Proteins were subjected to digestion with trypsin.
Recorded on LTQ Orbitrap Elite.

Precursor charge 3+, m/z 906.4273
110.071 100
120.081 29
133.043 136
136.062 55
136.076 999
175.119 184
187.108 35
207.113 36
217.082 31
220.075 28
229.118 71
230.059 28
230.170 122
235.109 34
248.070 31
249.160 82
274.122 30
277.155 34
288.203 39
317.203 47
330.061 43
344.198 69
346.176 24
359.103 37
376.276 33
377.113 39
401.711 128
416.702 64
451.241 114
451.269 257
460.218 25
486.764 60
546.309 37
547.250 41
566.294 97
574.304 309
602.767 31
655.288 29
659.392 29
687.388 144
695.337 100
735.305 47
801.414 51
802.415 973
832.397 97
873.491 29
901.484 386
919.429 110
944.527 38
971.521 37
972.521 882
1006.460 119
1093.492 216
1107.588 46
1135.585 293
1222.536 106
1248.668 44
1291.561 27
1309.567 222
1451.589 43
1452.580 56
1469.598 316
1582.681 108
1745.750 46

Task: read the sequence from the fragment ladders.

Precursor: m/z 906.4273; charge: 3+; neutral mass: 2716.260 Da.

y series, reading in from the C-terminus, initial value water plus a proton (19.018):
y1 175.119: +156.101 = R
y2 288.203: +113.084 = L/I
y3 451.269: +163.066 = Y
y4 566.294: +115.025 = D
y5 695.337: +129.043 = E
y6 832.397: +137.060 = H
y7 919.429: +87.032 = S
y8 1006.460: +87.031 = S
y9 1093.492: +87.032 = S
y10 1222.536: +129.044 = E
y11 1309.567: +87.031 = S
y12 1469.598: +160.031 = C(+57.02)
y13 1582.681: +113.083 = L/I
y14 1745.750: +163.069 = Y
Gap between the last y ion and the whole peptide (MH+): 971.52 = a stretch that the mass alone does not identify

The b series goes from the N-terminus, and its starting value is a proton (1.007):
b1 317.203: +316.196 = S with the terminal +229.16
b3 574.304: +257.101 = a mass that would fit A + W, or C(+57.02) + P, or E + Q
b4 687.388: +113.084 = L/I
b5 802.415: +115.027 = D
b6 901.484: +99.069 = V
b7 972.521: +71.037 = A
b8 1135.585: +163.064 = Y
b9 1248.668: +113.083 = L/I

Sequence with mass gaps: [TMT6plex]-S<gap 257.101>LDVAYLC[Carbamidomethyl]SESSSHEDYLR. Leu and Ile weigh the same, so both are written L.

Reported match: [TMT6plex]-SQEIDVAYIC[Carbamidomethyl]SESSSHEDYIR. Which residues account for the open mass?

- QE: calculated 257.101, observed 257.101
The peptide's calculated mass is 2716.249 Da.

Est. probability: 0.99
What each peak is:
immonium H 110.071
immonium C(cam) 133.043
immonium Y 136.076
y_1 175.119
int(AY-CO) 207.113
int(SE) 217.082
int(C[Carbamidomethyl]S-CO) 220.075
int(ID) 229.118
int(C[Carbamidomethyl]S-H2O) 230.059
tag ion 230.170
int(AY) 235.109
int(C[Carbamidomethyl]S) 248.070
int(YI-CO) 249.160
int(IC[Carbamidomethyl]) 274.122
int(YI) 277.155
y_2 288.203
b_1 317.203
int(C[Carbamidomethyl]SE-H2O) 359.103
int(C[Carbamidomethyl]SE) 377.113
y_6^2 416.702
y_3 451.269
y_7^2 460.218
a_3 546.309
y_9^2 547.250
y_4 566.294
b_3 574.304
y_10-H2O^2 602.767
y_11^2 655.288
a_4 659.392
b_4 687.388
y_5 695.337
y_12^2 735.305
b_5 802.415
y_6 832.397
a_6 873.491
b_6 901.484
y_7 919.429
a_7 944.527
b_7 972.521
y_8 1006.460
y_9 1093.492
a_8 1107.588
b_8 1135.585
y_10 1222.536
b_9 1248.668
y_11-H2O 1291.561
y_11 1309.567
y_12-H2O 1451.589
y_12-NH3 1452.580
y_12 1469.598
y_13 1582.681
y_14 1745.750